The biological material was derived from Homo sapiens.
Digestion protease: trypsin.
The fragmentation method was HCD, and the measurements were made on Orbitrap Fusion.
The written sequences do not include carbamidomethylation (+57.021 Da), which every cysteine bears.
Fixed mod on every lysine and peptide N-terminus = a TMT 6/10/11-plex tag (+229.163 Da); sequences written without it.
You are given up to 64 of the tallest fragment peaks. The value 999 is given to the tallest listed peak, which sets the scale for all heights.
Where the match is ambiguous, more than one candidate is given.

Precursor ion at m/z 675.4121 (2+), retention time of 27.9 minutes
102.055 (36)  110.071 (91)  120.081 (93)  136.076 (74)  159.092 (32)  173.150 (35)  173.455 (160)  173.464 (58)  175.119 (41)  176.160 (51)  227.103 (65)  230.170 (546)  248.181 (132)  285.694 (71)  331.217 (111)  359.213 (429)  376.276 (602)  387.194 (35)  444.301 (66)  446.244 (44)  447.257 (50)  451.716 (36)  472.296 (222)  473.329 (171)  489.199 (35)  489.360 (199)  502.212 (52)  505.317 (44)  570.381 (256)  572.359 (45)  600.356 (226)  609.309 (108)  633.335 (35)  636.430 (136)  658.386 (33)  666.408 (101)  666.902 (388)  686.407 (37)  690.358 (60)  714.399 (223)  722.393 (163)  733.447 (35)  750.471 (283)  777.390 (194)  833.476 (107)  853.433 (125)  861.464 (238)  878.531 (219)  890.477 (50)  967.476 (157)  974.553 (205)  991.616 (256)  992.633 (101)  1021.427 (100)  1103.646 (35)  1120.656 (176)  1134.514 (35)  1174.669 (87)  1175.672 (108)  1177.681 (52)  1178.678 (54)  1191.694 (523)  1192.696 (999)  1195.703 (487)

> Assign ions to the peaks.
376.276  y1
489.360  y2
636.430  y3
750.471  y4
878.531  y5
991.616  y6
359.213  b1
472.296  b2
600.356  b3
714.399  b4
861.464  b5
974.553  b6
733.447  y4-17
331.217  a1
444.301  a2
572.359  a3
686.407  a4
833.476  a5
666.408  p-18^2
666.902  p-17^2
102.055  imm(E)
120.081  imm(F)
230.170  tag ion

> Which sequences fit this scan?
ELQNFLK
Chance of being right: 99%
Not ruled out: n/a

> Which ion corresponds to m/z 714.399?
m/z 714.399: b4, the first 4 residues (ELQN), charge 1+.

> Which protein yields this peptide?
1-phosphatidylinositol 4,5-bisphosphate phosphodiesterase delta-1 (PLCD1, P51178), residues 164 to 170.

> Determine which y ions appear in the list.
y1, y2, y3, y4, y5 and y6.

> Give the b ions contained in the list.
b1, b2, b3, b4, b5 and b6.